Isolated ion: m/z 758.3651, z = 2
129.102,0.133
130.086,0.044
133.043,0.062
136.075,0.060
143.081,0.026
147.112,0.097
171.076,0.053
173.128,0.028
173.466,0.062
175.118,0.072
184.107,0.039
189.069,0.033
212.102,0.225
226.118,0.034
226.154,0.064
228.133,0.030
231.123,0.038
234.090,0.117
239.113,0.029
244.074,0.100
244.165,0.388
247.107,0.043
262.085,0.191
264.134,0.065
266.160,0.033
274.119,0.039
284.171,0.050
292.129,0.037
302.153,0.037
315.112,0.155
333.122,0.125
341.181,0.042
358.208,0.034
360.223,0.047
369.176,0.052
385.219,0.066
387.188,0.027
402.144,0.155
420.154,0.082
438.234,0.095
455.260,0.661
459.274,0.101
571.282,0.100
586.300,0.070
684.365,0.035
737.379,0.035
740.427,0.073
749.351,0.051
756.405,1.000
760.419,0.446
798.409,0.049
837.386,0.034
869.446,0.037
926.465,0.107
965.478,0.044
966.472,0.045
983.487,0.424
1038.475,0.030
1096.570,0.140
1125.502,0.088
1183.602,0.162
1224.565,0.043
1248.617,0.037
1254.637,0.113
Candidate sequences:
* C(cam)TASLGGANLGETHK, probability 99%
Modifications: carbamidomethylation on C1
Calculated mass: 1514.7147 Da
Backbone bonds with an ion: 12 of 14
Measured neutral mass: 1514.716 Da
Order not shown by the fragments: C1-T2, G11-E12
Annotated peaks:
129.102,0.133 y1-H2O
130.086,0.044 y1-NH3
133.043,0.062 a1
136.075,0.060 ?
143.081,0.026 ?
147.112,0.097 y1
171.076,0.053 ?
173.128,0.028 ?
173.466,0.062 ?
175.118,0.072 ?
184.107,0.039 ?
189.069,0.033 ?
212.102,0.225 ?
226.118,0.034 ?
226.154,0.064 ?
228.133,0.030 internal-LGG
231.123,0.038 ?
234.090,0.117 a2
239.113,0.029 ?
244.074,0.100 b2-H2O
244.165,0.388 ?
247.107,0.043 ?
262.085,0.191 b2
264.134,0.065 ?
266.160,0.033 y2-H2O
274.119,0.039 ?
284.171,0.050 y2
292.129,0.037 ?
302.153,0.037 ?
315.112,0.155 b3-H2O
333.122,0.125 b3
341.181,0.042 ?
358.208,0.034 ?
360.223,0.047 ?
369.176,0.052 ?
385.219,0.066 y3
387.188,0.027 ?
402.144,0.155 b4-H2O
420.154,0.082 b4
438.234,0.095 ?
455.260,0.661 ?
459.274,0.101 ?
571.282,0.100 y5
586.300,0.070 ?
684.365,0.035 y6
737.379,0.035 ?
740.427,0.073 ?
749.351,0.051 precursor-H2O 2+
756.405,1.000 ?
760.419,0.446 ?
798.409,0.049 y7
837.386,0.034 ?
869.446,0.037 y8
926.465,0.107 y9
965.478,0.044 y10-H2O
966.472,0.045 ?
983.487,0.424 y10
1038.475,0.030 ?
1096.570,0.140 y11
1125.502,0.088 ?
1183.602,0.162 y12
1224.565,0.043 ?
1248.617,0.037 ?
1254.637,0.113 y13

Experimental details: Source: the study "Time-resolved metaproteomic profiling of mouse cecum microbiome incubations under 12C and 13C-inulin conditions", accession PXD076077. Digestion was done with trypsin. Mass spectrometer Orbitrap Fusion, fragmentation HCD.